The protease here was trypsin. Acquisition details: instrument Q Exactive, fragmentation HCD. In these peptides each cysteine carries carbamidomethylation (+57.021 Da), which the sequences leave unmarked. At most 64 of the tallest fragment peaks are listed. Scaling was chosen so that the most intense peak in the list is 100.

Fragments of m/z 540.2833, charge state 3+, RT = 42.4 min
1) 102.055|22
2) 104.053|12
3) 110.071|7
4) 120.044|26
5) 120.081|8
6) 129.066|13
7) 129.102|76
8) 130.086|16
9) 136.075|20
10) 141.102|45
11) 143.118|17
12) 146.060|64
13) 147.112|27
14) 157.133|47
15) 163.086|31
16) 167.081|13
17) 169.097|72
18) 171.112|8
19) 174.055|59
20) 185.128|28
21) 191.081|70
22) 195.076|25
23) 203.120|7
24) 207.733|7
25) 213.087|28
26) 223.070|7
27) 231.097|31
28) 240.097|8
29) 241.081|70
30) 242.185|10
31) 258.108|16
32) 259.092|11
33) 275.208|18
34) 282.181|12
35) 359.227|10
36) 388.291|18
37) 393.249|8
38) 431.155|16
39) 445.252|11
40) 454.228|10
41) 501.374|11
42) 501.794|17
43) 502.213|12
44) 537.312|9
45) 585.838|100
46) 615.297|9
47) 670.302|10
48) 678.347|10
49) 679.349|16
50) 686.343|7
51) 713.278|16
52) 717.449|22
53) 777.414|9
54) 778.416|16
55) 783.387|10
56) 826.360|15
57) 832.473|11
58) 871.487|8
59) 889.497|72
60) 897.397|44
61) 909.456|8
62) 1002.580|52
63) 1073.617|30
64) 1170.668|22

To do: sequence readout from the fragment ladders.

The precursor at m/z 540.2833, charge 3+, has a neutral mass of 1617.828 Da.

Reading the y ions from the C-terminus, with water plus a proton (19.018) as the start:
y1 147.112: +128.094 = K
y2 275.208: +128.096 = K
y3 388.291: +113.083 = L/I
y4 501.374: +113.083 = L/I
y6 717.449: +216.075 = maybe D + T, or E + S; order not shown
y7 832.473: +115.024 = D
y8 889.497: +57.024 = G
y9 1002.580: +113.083 = L/I
y10 1073.617: +71.037 = A
y11 1170.668: +97.051 = P
MH+ - last y ion: 448.17 = a gap (residues unknown)

Sequence with mass gaps: <gap 448.17>PALGD<gap 216.075>LLKK. L stands for leucine or isoleucine, which have the same mass.

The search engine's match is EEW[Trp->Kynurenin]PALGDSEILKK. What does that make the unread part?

Gap 448.17 -> EEW[Trp->Kynurenin] (448.159)
Gap 216.075 -> SE (216.075)
The whole peptide comes to 1617.825 Da, against 1617.828 measured.

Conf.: 90%
Peak assignments:
ion	m/z
y1 +K	147.112
y2 +K	275.208
y3 +L	388.291
y4 +I	501.374
y6 +SE	717.449
y6 2+	359.227
y7 +D	832.473
y8 +G	889.497
y8 2+	445.252
y9 +L	1002.580
y9 2+	501.794
y10 +A	1073.617
y10 2+	537.312
y11 +P	1170.668
y11 2+	585.838
b2 +EE	259.092
y1-H2O	129.102
y1-NH3	130.086
y8-H2O	871.487
b2-H2O	241.081
b3-H2O	431.155
a1	102.055
a2	231.097
internal-PAL	282.181
internal-PALGD	454.228